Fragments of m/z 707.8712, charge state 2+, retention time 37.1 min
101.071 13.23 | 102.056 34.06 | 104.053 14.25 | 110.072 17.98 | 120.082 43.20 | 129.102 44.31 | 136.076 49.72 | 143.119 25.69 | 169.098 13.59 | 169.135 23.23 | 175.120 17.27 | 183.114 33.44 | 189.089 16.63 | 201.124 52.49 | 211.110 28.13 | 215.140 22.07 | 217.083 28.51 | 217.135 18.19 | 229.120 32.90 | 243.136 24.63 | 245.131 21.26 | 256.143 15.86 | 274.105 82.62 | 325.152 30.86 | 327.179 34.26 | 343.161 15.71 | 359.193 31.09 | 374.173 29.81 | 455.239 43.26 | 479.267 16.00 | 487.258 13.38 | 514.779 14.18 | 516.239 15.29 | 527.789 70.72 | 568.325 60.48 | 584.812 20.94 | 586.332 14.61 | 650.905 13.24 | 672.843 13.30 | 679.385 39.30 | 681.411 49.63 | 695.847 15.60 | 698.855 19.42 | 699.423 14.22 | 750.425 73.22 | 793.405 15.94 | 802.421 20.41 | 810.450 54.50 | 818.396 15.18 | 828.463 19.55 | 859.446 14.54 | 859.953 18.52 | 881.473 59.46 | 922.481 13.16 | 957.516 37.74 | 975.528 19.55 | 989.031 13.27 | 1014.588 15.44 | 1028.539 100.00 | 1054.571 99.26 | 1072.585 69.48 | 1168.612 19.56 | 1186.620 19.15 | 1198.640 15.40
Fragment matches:
679.385,y7
750.425,y8
881.473,y9
1028.539,y10
514.779,y10++
1198.640,y12
217.083,b2
274.105,b3
129.102,y1-H2O
516.239,b5-H2O
189.089,a2
698.855,precursor-H2O++
102.056,immonium E
104.053,immonium M
110.072,immonium H
120.082,immonium F
ID: SEGIFMAGLAHGPK, probability 0.60
Measured neutral mass: 1413.728 Da

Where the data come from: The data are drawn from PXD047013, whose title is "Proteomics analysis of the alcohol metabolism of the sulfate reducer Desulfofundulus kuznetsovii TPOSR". Species: Desulfofundulus sp. TPOSR. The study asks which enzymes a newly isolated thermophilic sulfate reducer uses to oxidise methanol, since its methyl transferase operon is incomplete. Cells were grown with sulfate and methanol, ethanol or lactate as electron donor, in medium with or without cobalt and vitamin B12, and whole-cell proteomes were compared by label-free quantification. Experimental condition: strain: TPOSR (DSM 110707); genome: GCF_011393055.1; material: cells; treatment: lactate (20 mM) as electron donor; time: mid-exponential phase. The protease here was trypsin. Spectra were recorded on Orbitrap Exploris 480 using HCD fragmentation.